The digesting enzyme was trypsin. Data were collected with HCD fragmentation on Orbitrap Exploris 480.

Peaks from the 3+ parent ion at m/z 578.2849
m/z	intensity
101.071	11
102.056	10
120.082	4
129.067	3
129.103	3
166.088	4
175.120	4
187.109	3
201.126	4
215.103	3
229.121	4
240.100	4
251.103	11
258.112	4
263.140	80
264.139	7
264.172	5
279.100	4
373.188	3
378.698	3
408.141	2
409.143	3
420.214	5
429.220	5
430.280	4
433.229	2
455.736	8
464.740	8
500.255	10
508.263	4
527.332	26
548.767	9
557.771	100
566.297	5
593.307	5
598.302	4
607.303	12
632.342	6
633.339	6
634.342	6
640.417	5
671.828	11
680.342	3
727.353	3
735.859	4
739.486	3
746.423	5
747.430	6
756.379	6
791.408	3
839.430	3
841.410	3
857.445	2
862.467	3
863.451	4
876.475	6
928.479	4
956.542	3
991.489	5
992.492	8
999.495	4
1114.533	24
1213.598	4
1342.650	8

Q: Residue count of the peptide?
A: Number of residues: 15.

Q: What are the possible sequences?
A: VRDHTFTAADVEQPF
Confidence: very strong

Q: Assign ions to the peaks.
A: 101.071 is immonium Q, 102.056 is immonium E, 120.082 is immonium F, 166.088 is y1, 187.109 is internal DV-CO, 201.126 is internal VE-CO, 215.103 is internal DV, 229.121 is internal VE, 240.100 is internal EQ-H2O, 258.112 is internal EQ, 263.140 is y2, 373.188 is y3-H2O, 378.698 is b6²⁺, 420.214 is b7-H2O²⁺, 429.220 is b7²⁺, 455.736 is b8-H2O²⁺, 464.740 is b8²⁺, 500.255 is b9²⁺, 508.263 is b4, 548.767 is b10-H2O²⁺, 557.771 is b10²⁺, 598.302 is b11-H2O²⁺, 607.303 is b11²⁺, 671.828 is b12²⁺, 727.353 is b13-NH3²⁺, 735.859 is b13²⁺, 756.379 is b6, 839.430 is b7-H2O, 857.445 is b7, 928.479 is b8, 999.495 is b9, 1114.533 is b10, 1213.598 is b11, 1342.650 is b12
Probable second peptide in the scan: VLDHTPGAAEVLPAIAR, 3+, precursor 577.33. Ions: 175.120 is y1, 430.280 is y4, 527.332 is y5, 566.297 is b5, 640.417 is y6, 739.486 is y7, 791.408 is b8, 991.489 is b10